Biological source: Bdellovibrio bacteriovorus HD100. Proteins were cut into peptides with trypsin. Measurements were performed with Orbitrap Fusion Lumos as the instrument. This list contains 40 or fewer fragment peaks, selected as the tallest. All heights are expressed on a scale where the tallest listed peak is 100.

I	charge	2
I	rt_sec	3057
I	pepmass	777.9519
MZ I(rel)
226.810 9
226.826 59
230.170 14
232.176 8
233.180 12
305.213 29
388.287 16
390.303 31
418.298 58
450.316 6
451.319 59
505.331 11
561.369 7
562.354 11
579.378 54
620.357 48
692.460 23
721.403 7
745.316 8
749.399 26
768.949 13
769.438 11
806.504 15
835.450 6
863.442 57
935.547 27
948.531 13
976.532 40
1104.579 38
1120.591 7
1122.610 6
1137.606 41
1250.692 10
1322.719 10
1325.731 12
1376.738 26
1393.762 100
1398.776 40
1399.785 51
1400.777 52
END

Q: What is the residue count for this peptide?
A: It contains 8 residues.

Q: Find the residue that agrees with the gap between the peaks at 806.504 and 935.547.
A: Here the gap is 129.043, a match for glutamate (E) with its residue mass of 129.043.

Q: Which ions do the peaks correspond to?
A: y(1)+ = 451.319; y(2)+ = 579.378; y(3)+ = 692.460; y(4)+ = 806.504; y(5)+ = 935.547; y(7)+ = 1137.606; b(1)+ = 418.298; b(2)+ = 505.331; b(3)+ = 620.357; b(4)+ = 749.399; b(5)+ = 863.442; b(6)+ = 976.532; b(7)+ = 1104.579; y(2)-H2O+ = 561.369; y(2)-NH3+ = 562.354; a(1)+ = 390.303; a(4)+ = 721.403; a(5)+ = 835.450; a(6)+ = 948.531; precursor-H2O++ = 768.949; precursor-NH3++ = 769.438; whole tag = 305.213

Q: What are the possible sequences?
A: (tmtpro)-ISDENIQK(tmtpro) (99%)

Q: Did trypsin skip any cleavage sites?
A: There are none.